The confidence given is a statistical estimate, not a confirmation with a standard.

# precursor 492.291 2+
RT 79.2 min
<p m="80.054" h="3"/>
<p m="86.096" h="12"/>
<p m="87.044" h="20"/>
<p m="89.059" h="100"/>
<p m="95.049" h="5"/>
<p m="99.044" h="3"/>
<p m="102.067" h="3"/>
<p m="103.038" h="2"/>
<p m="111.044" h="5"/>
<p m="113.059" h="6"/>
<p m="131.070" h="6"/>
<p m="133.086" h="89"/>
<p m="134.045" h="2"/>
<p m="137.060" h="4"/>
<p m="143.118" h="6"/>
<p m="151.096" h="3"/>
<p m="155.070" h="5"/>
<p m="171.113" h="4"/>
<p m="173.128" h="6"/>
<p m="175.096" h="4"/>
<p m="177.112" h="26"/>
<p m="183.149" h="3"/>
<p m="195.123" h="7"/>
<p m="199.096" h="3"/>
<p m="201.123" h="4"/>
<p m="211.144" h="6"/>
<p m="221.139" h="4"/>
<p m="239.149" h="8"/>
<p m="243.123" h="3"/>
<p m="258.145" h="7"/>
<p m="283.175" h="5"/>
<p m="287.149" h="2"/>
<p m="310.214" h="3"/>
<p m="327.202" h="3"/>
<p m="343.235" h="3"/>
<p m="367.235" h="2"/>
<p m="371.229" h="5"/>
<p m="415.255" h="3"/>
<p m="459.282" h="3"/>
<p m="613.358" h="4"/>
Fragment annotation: 134.045 (y1); 613.358 (y6); 201.123 (b2); 258.145 (b3); 371.229 (b4); 173.128 (a2); 343.235 (a4); 86.096 (immonium L/I)
Top candidate: SLGIPLVGLD 45%
Precursor neutral mass: 982.567 Da

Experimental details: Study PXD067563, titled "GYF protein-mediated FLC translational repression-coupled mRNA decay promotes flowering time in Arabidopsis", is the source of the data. Source species: Arabidopsis thaliana. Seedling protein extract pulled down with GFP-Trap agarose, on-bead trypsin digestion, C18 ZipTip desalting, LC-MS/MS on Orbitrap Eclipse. Experimental condition: material: seedlings; time: 1 week old; genotype: wild type; treatment: GFP-Trap pull-down; extract: GFP-Trap immunoprecipitate, on-bead digest. Protease: trypsin. Instrument: Orbitrap Eclipse; fragmentation: HCD.